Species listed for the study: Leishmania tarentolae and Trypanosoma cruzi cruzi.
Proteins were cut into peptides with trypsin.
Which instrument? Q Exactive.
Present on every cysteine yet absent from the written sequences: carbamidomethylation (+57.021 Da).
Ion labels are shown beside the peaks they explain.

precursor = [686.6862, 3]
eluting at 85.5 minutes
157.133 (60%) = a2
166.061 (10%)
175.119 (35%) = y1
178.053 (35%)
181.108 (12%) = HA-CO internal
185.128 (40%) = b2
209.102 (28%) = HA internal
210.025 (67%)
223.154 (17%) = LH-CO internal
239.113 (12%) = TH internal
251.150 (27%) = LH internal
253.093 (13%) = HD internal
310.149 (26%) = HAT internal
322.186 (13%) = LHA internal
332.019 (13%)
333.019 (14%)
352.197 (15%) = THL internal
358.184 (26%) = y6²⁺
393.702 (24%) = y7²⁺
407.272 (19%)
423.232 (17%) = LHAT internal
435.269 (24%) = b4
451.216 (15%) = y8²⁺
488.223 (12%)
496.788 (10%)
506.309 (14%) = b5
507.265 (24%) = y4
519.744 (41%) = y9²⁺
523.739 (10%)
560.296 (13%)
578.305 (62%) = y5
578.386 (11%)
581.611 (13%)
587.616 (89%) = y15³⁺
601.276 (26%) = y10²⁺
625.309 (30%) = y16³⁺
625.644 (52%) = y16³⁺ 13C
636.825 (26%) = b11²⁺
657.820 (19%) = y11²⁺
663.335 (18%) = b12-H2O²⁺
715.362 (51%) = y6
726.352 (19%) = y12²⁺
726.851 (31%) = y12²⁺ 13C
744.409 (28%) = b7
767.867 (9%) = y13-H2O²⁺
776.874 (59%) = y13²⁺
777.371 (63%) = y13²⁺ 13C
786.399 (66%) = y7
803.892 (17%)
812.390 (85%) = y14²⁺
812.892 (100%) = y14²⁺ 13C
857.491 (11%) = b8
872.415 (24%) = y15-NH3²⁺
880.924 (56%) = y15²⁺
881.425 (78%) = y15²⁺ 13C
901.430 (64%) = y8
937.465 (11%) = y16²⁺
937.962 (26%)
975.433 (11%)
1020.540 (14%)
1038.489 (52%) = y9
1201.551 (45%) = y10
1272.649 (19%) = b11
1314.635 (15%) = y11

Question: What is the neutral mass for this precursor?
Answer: 2057.037 Da, the result of (m/z minus 1.00728) times 3.

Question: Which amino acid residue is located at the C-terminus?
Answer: It is arginine (R).

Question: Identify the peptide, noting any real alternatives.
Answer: ALLHATHLYHDAHANFAR - 0.99